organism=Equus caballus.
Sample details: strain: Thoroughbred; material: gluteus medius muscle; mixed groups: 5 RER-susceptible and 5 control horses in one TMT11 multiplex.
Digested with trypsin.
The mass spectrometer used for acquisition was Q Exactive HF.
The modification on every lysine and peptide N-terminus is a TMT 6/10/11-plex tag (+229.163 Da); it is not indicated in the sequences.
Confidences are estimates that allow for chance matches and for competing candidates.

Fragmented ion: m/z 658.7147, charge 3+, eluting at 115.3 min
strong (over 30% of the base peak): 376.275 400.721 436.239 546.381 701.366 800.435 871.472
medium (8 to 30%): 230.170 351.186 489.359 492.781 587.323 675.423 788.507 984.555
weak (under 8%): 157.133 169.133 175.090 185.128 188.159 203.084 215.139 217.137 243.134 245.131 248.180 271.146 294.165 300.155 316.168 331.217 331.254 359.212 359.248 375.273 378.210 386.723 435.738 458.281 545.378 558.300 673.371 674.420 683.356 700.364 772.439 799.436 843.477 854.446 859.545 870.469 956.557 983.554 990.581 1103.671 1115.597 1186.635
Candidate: EVENVAIMALEGLK
Probability correct: 99%
Elemental formula: C82[13C]8H154N18[15N]2O26S; Calculated mass: 1973.1273 Da; Backbone bonds with an ion: 13 of 13; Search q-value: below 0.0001; Protein: Creatine kinase S-type, mitochondrial (CKMT2, F6X8T2)
Peak labels: internal AI-28 (157.133); internal MA-28 (175.090); internal AI (185.128); internal MA (203.084); internal LE-28 (215.139); internal IM-28 (217.137); cleaved tag (230.170); internal LE (243.134); internal IM (245.131); internal LEG (300.155); internal AIM (316.168); a1 (331.217); b1 (359.212); y1-17 (359.248); y1 (376.275); b2 (458.281); y2 (489.359); y3 (546.381); b3 (587.323); a4 (673.371); y4 (675.423); b4-18 (683.356); b4 (701.366); a5 (772.439); y5 (788.507); b5 (800.435); a6 (843.477); b6-17 (854.446); y6 (859.545); b6 (871.472); a7 (956.557); b7 (984.555); y7 (990.581); y8 (1103.671); b8 (1115.597); b9 (1186.635)